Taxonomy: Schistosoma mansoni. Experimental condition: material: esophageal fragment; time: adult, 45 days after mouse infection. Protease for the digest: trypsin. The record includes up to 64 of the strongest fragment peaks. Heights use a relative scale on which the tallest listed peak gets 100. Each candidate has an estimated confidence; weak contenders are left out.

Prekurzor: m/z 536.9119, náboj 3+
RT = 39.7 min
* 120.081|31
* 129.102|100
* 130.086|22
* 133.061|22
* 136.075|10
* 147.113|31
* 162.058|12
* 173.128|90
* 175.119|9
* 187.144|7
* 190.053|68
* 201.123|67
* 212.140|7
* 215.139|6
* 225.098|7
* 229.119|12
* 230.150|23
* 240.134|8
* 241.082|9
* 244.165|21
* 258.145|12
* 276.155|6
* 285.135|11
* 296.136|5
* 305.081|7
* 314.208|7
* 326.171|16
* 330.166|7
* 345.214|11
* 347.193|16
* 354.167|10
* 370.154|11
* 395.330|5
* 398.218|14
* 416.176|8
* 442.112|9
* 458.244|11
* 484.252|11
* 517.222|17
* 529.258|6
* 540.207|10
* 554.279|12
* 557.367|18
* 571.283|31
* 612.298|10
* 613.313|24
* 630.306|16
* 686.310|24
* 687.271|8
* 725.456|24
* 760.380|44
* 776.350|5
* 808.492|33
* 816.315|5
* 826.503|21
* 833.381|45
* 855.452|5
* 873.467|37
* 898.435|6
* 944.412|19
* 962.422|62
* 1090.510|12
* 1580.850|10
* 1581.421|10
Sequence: [+42.0106]-M[+15.9949]DITKEFDSHAEK (confident)
Molecular formula: C68H105N17O26S | Calculated mass: 1607.7137 Da | Precursor mass error: +0.1 ppm | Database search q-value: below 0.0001 | Protein match: ACB domain-containing protein (A0A5K4F4D1) | Species: Schistosoma mansoni | Order not fixed by the main ion series: I3-T4
Ion assignments:
* 120.081 = F immonium
* 129.102 = y1-H2O
* 130.086 = y1-NH3
* 147.113 = y1
* 162.058 = a1
* 190.053 = b1
* 241.082 = b2-CH4SO
* 258.145 = y2-H2O
* 276.155 = y2
* 296.136 = internal SHA
* 305.081 = b2
* 330.166 = y3-NH3
* 347.193 = y3
* 354.167 = b3-CH4SO
* 484.252 = y4
* 571.283 = y5
* 686.310 = y6
* 776.350 = b6
* 833.381 = y7
* 944.412 = y8-H2O
* 962.422 = y8
* 1090.510 = y9
Probably co-isolated: SIIFHMTPK (2+), giving b2 201.123, y2 244.165, b3 314.208, y3 345.214, y5 613.313, y6 760.380, y7 873.467